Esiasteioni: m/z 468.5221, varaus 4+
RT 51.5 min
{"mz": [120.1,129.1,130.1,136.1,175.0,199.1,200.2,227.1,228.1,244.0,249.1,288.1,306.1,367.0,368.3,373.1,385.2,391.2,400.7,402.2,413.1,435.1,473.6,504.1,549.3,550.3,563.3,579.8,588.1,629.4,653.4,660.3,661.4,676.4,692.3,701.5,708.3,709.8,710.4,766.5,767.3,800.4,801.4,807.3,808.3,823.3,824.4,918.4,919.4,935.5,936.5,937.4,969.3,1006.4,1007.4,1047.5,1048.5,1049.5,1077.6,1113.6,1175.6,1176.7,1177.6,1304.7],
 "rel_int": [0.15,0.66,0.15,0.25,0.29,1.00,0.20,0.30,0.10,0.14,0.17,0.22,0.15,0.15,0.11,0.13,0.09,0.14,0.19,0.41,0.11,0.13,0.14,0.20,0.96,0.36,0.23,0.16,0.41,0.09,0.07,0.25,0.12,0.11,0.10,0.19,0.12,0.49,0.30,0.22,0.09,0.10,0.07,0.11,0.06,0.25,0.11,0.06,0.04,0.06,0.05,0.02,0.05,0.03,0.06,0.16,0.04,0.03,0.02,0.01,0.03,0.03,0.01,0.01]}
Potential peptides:
1. LILINEKEELLKEMR [99%]
Monoisotopic mass: 1870.0598 Da; Backbone bonds with an ion: 12 of 14; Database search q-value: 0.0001; Order not fixed by the main ion series: E9-L10
Labelled peaks: [(175.0, "y1+"), (199.1, "a2+"), (227.1, "b2+"), (288.1, "y2-H2O+"), (306.1, "y2+"), (413.1, "b7++"), (435.1, "y3+"), (473.6, "y11+++ or b12-H2O+++"), (549.3, "y13+++ or b5-H2O+"), (563.3, "y4+"), (579.8, "y9-NH3++ or y9-H2O++"), (588.1, "y9++"), (676.4, "y5+"), (709.8, "y11++"), (766.5, "y12++"), (823.3, "y13++"), (918.4, "y7+"), (919.4, "y7+ isotope"), (935.5, "b8-H2O+"), (1047.5, "y8+"), (1048.5, "y8+ isotope"), (1175.6, "y9+"), (1304.7, "y10+")]

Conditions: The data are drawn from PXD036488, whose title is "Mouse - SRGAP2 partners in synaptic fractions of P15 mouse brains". Sample species: Mus musculus. The sample: strain: Swiss; material: brain synaptic membrane fraction; time: postnatal day 15; extract: co-immunoprecipitation, on-bead tryptic digest. Digestion of the proteins employed trypsin. Acquisition: HCD on Orbitrap Fusion. The fragment scans are low resolution (about ±0.5 m/z).